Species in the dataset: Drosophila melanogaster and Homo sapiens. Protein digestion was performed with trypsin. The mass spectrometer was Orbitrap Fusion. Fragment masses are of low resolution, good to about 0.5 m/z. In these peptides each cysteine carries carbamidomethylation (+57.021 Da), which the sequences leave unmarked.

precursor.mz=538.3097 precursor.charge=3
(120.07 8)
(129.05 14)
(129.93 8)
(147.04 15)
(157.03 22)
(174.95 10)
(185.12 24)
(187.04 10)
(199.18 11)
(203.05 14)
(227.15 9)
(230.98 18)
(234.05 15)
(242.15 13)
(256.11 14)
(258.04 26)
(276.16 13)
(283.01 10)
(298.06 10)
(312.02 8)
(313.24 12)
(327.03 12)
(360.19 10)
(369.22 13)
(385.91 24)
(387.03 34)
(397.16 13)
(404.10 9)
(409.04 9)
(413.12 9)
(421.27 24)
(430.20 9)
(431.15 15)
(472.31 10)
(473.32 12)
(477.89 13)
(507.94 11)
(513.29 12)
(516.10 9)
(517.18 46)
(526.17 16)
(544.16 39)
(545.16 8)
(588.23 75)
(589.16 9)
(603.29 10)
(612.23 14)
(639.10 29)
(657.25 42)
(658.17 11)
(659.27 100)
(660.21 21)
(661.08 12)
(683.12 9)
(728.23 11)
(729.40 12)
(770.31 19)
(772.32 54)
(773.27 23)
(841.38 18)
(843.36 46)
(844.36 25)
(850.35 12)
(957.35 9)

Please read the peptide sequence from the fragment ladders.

The precursor appears at m/z 538.3097 with charge 3+; its neutral mass is 1611.907 Da.

Reading the y ions from the C-terminus, with water plus a proton (19.018) as the start:
y1 147.04: +128.02 = K/Q
y2 276.16: +129.12 = E
y3 404.10: +127.94 = K/Q
y4 517.18: +113.08 = L/I
y5 588.23: +71.05 = A
y6 659.27: +71.04 = A
y7 772.32: +113.05 = L/I
y8 843.36: +71.04 = A
What remains between the final y ion and the whole peptide (MH+)? 769.55 = a gap, left open

b ladder (N-terminus first), start = proton (1.007):
b2 230.98: +229.97 = a gap that could be D + D, or E + T, or M + V
b4 431.15: +200.17 = a gap that could be A + E, or L/I + S, or T + V
b5 544.16: +113.01 = L/I
b6 657.25: +113.09 = L/I
b7 770.31: +113.06 = L/I
b8 841.38: +71.07 = A

Together the steps give [229.97 Da][200.17 Da]LLLALAAL(K/Q)E(K/Q), with each open stretch written as its mass. L stands for leucine or isoleucine, which have the same mass.

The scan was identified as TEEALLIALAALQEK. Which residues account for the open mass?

229.97: TE, 230.090 by calculation
200.17: EA, 200.080 by calculation
The peptide's calculated mass is 1611.908 Da.

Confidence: near certain
Ion assignments: y1-H2O at 129.05; y1 at 147.04; a2 at 203.05; b2 at 230.98; y2-H2O at 258.04; y2 at 276.16; b7^2+ at 385.91; y7^2+ at 387.03; y3 at 404.10; b4-H2O or y8-H2O^2+ at 413.12; b8^2+ at 421.27; b4 at 431.15; b9^2+ at 477.89; b10^2+ at 513.29; y4 at 517.18; b5-H2O at 526.17; b5 at 544.16; b5 M+1 at 545.16; y5 at 588.23; y5 M+1 at 589.16; b6 at 657.25; b6 M+1 at 658.17; y6 at 659.27; y6 M+1 at 660.21; b7 at 770.31; y7 at 772.32; y7 M+1 at 773.27; b8 at 841.38; y8 at 843.36; y8 M+1 at 844.36